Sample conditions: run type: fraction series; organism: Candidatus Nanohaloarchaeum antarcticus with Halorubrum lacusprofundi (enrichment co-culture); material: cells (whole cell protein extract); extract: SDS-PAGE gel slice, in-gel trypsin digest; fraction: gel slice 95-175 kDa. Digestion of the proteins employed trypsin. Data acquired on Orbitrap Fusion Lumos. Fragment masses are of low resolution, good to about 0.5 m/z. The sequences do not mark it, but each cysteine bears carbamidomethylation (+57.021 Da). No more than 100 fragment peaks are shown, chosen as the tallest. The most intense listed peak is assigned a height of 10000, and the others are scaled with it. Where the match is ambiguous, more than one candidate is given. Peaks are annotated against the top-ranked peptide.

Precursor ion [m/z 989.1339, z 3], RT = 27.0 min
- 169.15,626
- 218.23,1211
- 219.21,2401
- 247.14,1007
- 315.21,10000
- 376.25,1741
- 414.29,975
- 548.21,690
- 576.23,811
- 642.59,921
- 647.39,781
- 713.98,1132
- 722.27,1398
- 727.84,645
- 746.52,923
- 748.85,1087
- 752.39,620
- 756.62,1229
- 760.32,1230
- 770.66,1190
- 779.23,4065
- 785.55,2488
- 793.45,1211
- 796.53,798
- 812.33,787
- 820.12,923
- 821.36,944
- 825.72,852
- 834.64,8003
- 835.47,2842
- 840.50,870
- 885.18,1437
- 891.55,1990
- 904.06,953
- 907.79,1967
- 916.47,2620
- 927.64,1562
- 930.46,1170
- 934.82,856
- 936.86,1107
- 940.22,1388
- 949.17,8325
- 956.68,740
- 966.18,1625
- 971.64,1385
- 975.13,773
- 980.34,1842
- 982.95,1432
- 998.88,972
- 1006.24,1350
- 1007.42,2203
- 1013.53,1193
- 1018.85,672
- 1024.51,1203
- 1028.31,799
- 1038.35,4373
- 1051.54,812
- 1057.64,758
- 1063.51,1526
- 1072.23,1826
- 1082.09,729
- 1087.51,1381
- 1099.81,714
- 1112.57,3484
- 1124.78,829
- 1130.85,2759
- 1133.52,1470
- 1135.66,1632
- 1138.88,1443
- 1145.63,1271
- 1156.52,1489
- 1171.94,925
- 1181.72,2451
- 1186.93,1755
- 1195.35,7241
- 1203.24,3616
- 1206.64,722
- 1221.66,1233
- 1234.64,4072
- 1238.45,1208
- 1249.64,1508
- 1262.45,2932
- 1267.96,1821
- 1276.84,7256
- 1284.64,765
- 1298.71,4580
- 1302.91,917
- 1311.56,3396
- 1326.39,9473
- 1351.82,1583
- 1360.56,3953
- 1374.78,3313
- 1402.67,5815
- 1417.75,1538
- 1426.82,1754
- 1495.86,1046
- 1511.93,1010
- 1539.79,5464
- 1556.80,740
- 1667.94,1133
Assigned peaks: y2 218.23 | y3 315.21 | y4 414.29 | y8 891.55 | y10 1135.66 | y11 1298.71 | y12 1426.82 | y12²⁺ 713.98 | y20²⁺ 1181.72 | y23²⁺ 1360.56 | b2 247.14 | b3 376.25 | b9 1133.52 | b10 1234.64 | b12 1402.67 | b13 1539.79 | b13²⁺ 770.66 | b14 1667.94 | b17²⁺ 1038.35 | b19²⁺ 1130.85 | b20²⁺ 1195.35 | b21²⁺ 1276.84 | b22²⁺ 1326.39 | b23²⁺ 1374.78 | b16-H2O²⁺ 971.64 | b18-H2O²⁺ 1057.64 | a2 219.21 | a10 1206.64 | b14²⁺ or y7 834.64
Ranked matches:
1) FVEIDDERETPAHKYEDGQEYVPAK: 99%
Mods: none | Calculated mass: 2964.3777 Da | Mass error: +0.7 ppm | Matched intensity: 49% | Cleavages seen: 15 of 24 | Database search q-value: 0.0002 | Measured neutral mass: 2964.380 Da